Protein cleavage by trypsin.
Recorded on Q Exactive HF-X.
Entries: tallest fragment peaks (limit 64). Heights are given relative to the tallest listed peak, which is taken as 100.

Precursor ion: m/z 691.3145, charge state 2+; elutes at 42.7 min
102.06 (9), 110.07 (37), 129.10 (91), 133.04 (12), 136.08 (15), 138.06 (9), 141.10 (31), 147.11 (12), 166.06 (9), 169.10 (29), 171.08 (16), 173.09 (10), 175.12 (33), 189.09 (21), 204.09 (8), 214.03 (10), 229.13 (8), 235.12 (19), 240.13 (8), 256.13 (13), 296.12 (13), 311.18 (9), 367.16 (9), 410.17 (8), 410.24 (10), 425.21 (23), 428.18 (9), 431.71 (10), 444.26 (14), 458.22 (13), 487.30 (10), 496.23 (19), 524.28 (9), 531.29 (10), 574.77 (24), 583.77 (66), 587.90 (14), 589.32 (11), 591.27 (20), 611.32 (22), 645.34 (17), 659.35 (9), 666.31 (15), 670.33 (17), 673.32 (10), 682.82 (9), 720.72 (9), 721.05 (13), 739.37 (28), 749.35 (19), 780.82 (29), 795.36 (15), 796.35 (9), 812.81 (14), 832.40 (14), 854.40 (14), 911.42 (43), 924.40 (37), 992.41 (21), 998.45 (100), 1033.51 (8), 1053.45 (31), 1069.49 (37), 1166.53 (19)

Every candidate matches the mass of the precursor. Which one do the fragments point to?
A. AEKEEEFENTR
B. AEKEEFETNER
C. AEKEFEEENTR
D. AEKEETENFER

Choose A, AEKEEEFENTR.

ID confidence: high
Marked peaks:
imm E: 102.06
a2+: 173.09
y1+: 175.12
b4+: 458.22
y9++: 591.27
y5+: 666.31
y6+: 795.36
y7+: 924.40
b8+: 992.41
y8+: 1053.45